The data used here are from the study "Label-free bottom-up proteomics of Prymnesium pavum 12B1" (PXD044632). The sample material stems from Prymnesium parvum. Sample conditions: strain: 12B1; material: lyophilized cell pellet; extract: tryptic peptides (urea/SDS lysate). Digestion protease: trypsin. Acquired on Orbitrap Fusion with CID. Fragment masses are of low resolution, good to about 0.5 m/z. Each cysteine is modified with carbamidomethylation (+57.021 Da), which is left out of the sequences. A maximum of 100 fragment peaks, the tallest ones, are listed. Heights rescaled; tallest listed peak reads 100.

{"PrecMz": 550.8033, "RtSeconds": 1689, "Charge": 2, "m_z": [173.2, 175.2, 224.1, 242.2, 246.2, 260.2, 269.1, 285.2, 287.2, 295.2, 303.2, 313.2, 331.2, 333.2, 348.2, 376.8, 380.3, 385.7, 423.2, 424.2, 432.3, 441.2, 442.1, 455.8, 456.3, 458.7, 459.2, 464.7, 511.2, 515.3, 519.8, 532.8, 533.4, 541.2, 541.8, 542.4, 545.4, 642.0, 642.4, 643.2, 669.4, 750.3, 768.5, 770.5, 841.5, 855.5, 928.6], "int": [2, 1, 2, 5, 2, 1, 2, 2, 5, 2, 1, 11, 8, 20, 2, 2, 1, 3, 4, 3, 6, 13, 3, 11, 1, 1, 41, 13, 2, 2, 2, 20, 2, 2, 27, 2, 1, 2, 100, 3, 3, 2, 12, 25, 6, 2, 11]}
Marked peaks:
246.2	y2 +AR
333.2	y3 +S
432.3	y4 +V
642.4	y6 +PI
770.5	y7 +Q
385.7	y7 2+
841.5	y8 +A
928.6	y9 +S
464.7	y9 2+
331.2	b4
459.2	b5 +Q
669.4	b7 +PI
768.5	b8 +V
855.5	b9 +S
455.8	y9-H2O 2+
242.2	b3-H2O
313.2	b4-H2O
441.2	b5-H2O
541.8	precursor-H2O 2+
Shortlist:
* ATSAQPIVSAR: high
Mods: none | Chemical formula: C46H81N15O16 | Matched intensity: 81% | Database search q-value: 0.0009 | Protein's organism: Prymnesium parvum | Neutral mass: 1099.592 Da | Order not shown by the fragments: A1-T2, P6-I7, A10-R11